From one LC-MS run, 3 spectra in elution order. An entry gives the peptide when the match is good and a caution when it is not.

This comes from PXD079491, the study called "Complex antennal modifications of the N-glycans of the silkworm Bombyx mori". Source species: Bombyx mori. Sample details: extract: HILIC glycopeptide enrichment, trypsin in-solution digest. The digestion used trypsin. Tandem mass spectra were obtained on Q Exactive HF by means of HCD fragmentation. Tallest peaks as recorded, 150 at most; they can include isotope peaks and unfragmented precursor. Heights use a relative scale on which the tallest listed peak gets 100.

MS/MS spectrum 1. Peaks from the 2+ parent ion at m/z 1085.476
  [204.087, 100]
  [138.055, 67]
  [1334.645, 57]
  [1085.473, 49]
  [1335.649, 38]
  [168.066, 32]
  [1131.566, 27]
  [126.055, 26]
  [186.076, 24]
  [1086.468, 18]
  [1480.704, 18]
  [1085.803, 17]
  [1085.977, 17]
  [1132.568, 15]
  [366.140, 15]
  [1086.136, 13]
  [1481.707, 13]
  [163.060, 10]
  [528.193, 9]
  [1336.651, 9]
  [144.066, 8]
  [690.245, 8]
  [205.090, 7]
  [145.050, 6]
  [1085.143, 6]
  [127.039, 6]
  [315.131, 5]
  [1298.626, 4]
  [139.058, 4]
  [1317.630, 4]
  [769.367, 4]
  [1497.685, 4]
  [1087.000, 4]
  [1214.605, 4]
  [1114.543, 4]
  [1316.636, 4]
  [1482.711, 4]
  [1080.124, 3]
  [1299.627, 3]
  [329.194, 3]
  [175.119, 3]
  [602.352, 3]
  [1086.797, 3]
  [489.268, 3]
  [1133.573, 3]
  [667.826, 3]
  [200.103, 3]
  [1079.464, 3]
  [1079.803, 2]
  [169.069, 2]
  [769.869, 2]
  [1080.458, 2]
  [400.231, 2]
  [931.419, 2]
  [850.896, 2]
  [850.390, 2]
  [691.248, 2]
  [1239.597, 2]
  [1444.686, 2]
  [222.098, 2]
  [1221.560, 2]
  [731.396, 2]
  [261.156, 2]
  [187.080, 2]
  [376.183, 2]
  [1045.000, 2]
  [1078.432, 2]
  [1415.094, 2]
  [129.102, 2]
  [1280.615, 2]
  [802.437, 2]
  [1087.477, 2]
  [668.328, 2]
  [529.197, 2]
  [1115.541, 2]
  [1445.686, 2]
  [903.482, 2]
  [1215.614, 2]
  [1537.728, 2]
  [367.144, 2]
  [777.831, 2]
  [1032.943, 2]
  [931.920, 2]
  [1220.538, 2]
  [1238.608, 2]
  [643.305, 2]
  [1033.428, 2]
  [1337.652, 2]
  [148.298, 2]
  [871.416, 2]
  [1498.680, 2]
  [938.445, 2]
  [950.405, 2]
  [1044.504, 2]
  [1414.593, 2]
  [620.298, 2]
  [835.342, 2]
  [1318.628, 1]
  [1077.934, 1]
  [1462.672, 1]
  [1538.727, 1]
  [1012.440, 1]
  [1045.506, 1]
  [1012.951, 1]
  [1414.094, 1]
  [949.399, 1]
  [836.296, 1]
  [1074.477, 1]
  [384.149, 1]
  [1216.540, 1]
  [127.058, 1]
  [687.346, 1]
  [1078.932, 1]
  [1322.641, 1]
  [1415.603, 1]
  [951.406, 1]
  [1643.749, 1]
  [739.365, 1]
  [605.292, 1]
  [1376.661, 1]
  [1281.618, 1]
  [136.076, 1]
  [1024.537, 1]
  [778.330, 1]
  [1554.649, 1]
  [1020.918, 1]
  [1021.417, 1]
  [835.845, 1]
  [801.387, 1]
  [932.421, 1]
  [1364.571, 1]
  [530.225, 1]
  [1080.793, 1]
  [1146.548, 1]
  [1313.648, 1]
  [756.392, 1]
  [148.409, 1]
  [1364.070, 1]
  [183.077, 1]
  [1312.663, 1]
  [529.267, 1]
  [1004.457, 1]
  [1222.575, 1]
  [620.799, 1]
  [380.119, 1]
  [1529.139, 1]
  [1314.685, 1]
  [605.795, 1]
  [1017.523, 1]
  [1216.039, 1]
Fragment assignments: {"204.09": "oxonium HexNAc", "138.06": "oxonium HexNAc fragment", "1334.65": "Y1", "1085.47": "parent 2+", "1335.65": "Y1 isotope", "168.07": "oxonium HexNAc-2H2O", "1131.57": "Y0", "186.08": "oxonium HexNAc-H2O", "1480.70": "Y1+Fuc", "1085.98": "parent 2+ isotope", "1132.57": "Y0 isotope", "366.14": "oxonium HexHexNAc", "1481.71": "Y1+Fuc isotope", "528.19": "oxonium Hex2HexNAc", "1336.65": "Y1 2nd isotope", "144.07": "oxonium HexNAc fragment", "205.09": "oxonium HexNAc isotope", "139.06": "oxonium HexNAc fragment isotope", "769.37": "Y2 2+", "1482.71": "Y1+Fuc 2nd isotope", "602.35": "y(5)", "489.27": "y(4)", "1133.57": "Y0 2nd isotope", "667.83": "Y1 2+", "169.07": "oxonium HexNAc-2H2O isotope", "769.87": "Y2 2+ isotope", "931.42": "Y4 2+", "850.90": "Y3 2+ isotope", "850.39": "Y3 2+", "731.40": "y(6)", "261.16": "y(2)", "187.08": "oxonium HexNAc-H2O isotope", "376.18": "y(3)", "129.10": "y(1)-H2O", "802.44": "y(7)", "668.33": "Y1 2+ isotope", "529.20": "oxonium Hex2HexNAc isotope", "903.48": "y(8)", "1537.73": "Y2", "367.14": "oxonium HexHexNAc isotope", "931.92": "Y4 2+ isotope", "643.31": "b(6)", "1337.65": "Y1 3rd isotope", "871.42": "b(8)", "1538.73": "Y2 isotope", "1012.44": "Y5 2+", "384.15": "b(4)-NH3", "739.37": "b(7)-NH3", "932.42": "Y4 2+ 2nd isotope", "530.23": "b(5)", "756.39": "b(7)", "1017.52": "y(9)"}
Sequence: N[Glycan:HexNAc2Hex3Fuc1]NTAELLDNK [very likely, 90%]
PTMs: an N-glycan of composition HexNAc2Hex3Fuc1 on N1

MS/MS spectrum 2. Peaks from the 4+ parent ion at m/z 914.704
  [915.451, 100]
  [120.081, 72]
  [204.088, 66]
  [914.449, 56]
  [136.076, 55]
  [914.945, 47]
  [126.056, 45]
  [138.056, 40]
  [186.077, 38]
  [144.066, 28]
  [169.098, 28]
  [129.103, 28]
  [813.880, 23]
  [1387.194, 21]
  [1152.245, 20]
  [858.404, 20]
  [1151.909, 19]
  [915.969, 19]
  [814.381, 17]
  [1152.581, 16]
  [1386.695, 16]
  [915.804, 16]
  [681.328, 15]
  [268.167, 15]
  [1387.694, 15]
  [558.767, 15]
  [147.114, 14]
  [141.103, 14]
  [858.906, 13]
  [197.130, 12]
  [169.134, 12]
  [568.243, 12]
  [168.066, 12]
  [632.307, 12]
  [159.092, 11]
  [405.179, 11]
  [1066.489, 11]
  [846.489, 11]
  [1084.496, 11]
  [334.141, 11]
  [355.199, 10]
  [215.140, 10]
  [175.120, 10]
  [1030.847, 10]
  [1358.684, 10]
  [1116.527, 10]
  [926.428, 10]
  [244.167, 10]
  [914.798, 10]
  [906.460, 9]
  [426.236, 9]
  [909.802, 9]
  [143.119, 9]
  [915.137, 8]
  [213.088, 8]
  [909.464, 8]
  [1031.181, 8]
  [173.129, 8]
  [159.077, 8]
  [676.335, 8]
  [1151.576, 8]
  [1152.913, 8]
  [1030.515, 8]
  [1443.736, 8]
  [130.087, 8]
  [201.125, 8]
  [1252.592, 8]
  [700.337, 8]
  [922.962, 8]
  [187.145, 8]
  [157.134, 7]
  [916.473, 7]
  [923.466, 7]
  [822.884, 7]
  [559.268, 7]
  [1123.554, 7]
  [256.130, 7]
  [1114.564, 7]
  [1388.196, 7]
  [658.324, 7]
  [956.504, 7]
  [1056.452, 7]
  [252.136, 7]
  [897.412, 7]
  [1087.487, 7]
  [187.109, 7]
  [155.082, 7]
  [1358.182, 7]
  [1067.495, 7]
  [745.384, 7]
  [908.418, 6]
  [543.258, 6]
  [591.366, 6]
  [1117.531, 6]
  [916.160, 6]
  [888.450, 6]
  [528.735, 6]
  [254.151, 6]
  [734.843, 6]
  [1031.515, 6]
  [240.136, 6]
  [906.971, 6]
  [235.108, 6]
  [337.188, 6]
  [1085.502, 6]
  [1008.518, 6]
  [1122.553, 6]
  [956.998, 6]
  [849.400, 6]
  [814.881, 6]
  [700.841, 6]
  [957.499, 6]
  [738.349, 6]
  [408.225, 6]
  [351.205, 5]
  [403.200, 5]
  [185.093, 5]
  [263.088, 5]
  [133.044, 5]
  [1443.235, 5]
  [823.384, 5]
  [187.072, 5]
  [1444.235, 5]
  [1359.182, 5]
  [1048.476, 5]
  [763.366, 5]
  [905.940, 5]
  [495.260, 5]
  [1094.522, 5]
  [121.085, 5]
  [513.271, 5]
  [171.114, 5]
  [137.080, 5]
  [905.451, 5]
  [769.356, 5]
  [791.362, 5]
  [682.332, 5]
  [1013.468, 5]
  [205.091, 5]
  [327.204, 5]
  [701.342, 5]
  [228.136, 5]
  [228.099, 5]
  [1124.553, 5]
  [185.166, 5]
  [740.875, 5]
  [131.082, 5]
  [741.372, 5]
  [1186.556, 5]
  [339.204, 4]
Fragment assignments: none
Sequence: no peptide assigned

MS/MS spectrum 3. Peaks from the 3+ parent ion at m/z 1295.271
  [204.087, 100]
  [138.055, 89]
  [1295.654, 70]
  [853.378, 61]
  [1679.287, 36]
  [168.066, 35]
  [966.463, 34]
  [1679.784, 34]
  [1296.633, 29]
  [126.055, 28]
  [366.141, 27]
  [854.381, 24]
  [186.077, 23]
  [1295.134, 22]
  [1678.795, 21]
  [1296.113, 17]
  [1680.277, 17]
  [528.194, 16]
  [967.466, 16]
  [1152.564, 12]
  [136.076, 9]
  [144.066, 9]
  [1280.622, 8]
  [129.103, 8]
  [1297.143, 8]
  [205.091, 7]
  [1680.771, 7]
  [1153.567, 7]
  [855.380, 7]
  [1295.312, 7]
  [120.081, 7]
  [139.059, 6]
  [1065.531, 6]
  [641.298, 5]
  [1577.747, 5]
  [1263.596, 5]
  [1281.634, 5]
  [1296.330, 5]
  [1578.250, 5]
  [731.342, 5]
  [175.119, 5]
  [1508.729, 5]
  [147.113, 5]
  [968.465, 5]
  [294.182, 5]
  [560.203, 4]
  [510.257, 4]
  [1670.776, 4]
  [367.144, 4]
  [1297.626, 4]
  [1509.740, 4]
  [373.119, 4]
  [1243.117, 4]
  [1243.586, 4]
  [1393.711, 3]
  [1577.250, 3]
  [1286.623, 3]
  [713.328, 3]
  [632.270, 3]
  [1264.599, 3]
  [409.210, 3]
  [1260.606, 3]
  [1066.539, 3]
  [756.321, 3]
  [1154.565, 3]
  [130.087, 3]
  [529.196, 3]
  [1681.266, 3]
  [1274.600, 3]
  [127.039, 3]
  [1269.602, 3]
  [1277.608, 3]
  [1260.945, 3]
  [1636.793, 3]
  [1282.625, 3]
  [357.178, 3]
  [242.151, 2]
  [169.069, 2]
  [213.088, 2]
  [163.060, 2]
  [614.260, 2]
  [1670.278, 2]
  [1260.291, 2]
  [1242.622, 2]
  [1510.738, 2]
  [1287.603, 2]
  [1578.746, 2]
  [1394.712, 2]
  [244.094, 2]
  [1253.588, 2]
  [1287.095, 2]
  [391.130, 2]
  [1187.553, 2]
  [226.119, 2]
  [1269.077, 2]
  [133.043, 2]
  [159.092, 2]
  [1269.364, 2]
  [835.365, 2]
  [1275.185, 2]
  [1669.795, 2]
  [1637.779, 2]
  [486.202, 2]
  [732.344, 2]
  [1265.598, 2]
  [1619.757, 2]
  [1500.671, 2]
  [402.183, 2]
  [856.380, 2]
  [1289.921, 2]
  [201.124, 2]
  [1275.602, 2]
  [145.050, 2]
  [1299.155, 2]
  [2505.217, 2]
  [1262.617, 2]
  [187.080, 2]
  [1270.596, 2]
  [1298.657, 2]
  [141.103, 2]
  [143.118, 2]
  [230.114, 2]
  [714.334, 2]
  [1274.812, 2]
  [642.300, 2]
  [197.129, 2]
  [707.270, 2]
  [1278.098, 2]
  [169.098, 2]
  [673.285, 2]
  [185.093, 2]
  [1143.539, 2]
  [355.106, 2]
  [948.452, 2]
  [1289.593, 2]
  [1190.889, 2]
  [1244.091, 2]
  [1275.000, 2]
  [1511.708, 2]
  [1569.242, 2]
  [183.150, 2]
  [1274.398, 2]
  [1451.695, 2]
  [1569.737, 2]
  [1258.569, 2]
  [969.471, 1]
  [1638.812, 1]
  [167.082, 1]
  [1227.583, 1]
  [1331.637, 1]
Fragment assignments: {"204.09": "oxonium HexNAc", "138.06": "oxonium HexNAc fragment", "853.38": "y(7)", "1679.29": "Y1 2+ isotope", "168.07": "oxonium HexNAc-2H2O", "966.46": "y(8)", "1679.78": "Y1 2+ 2nd isotope", "366.14": "oxonium HexHexNAc", "854.38": "y(7) isotope", "186.08": "oxonium HexNAc-H2O", "1678.80": "Y1 2+", "1680.28": "Y1 2+ 3rd isotope", "528.19": "oxonium Hex2HexNAc", "967.47": "y(8) isotope", "1152.56": "y(10)", "144.07": "oxonium HexNAc fragment", "1280.62": "y(11)", "129.10": "y(1)-H2O", "205.09": "oxonium HexNAc isotope", "1153.57": "y(10) isotope", "855.38": "y(7) 2nd isotope", "120.08": "F immonium", "139.06": "oxonium HexNAc fragment isotope", "1065.53": "y(9)", "641.30": "y(5)", "1577.75": "Y0 2+ isotope", "1263.60": "y(11)-NH3", "1281.63": "y(11) isotope", "1578.25": "Y0 2+ 2nd isotope", "731.34": "b(6)", "1508.73": "y(13)", "147.11": "y(1)", "968.47": "y(8) 2nd isotope", "294.18": "y(2)", "560.20": "int PDMTD", "510.26": "y(4)", "367.14": "oxonium HexHexNAc isotope", "1509.74": "y(13) isotope", "373.12": "b(3)-H2O", "1393.71": "y(12)", "1577.25": "Y0 2+", "713.33": "b(6)-H2O", "632.27": "b(5)", "1264.60": "y(11)-NH3 isotope", "409.21": "y(3)", "1066.54": "y(9) isotope", "756.32": "y(6)", "1154.57": "y(10) 2nd isotope", "130.09": "y(1)-NH3", "529.20": "oxonium Hex2HexNAc isotope", "1636.79": "y(14)", "357.18": "int DQL", "242.15": "int LQ", "169.07": "oxonium HexNAc-2H2O isotope", "213.09": "b(2)-H2O", "614.26": "b(5)-H2O", "1510.74": "y(13) 2nd isotope", "1578.75": "Y0 2+ 3rd isotope", "1394.71": "y(12) isotope", "244.09": "int QD", "391.13": "b(3)", "133.04": "C(cam) immonium", "835.37": "y(7)-H2O", "486.20": "b(4)-H2O", "732.34": "b(6) isotope", "1265.60": "y(11)-NH3 2nd isotope", "1619.76": "y(14)-NH3", "1500.67": "b(13)-NH3", "402.18": "int C[Carbamidomethyl]LQ", "856.38": "y(7) 3rd isotope", "1262.62": "y(11)-H2O", "187.08": "oxonium HexNAc-H2O isotope", "230.11": "int TQ", "714.33": "b(6)-H2O isotope", "642.30": "y(5) isotope", "707.27": "int PDMTDF", "948.45": "y(8)-H2O", "969.47": "y(8) 3rd isotope"}
Sequence: ETC[Carbamidomethyl]LQVNSTQDQLQDIQSVLPDMTDFK carrying about 730 Da of N-glycan of unsettled composition [very likely, 90%]